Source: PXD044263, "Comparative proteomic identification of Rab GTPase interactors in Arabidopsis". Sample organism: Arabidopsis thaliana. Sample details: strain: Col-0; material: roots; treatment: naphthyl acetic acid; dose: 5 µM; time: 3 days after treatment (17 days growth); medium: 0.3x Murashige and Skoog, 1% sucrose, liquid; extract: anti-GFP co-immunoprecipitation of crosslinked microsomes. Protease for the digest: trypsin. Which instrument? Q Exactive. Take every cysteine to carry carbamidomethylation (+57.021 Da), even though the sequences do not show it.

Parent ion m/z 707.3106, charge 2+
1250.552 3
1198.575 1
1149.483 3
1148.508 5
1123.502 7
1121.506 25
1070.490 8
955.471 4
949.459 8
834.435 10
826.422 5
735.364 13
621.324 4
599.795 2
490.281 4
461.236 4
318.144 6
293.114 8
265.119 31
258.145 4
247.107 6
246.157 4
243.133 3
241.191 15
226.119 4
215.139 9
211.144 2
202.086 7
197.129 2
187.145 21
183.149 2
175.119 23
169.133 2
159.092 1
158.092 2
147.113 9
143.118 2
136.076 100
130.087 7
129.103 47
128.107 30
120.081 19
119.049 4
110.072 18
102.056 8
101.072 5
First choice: YEGDDVNMMLAR, 99%
Bond coverage: 9 of 11; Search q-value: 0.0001; Residues whose order the peaks leave open: G3-D4, M9-L10
Fragment annotation: 136.076: immonium Y; 265.119: a2; 1121.506: y10; 175.119: y1; 735.364: y6; 834.435: y7; 102.056: immonium E; 949.459: y8; 293.114: b2; 621.324: y5; 490.281: y4; 246.157: y2; 1250.552: y11; 158.092: y1-17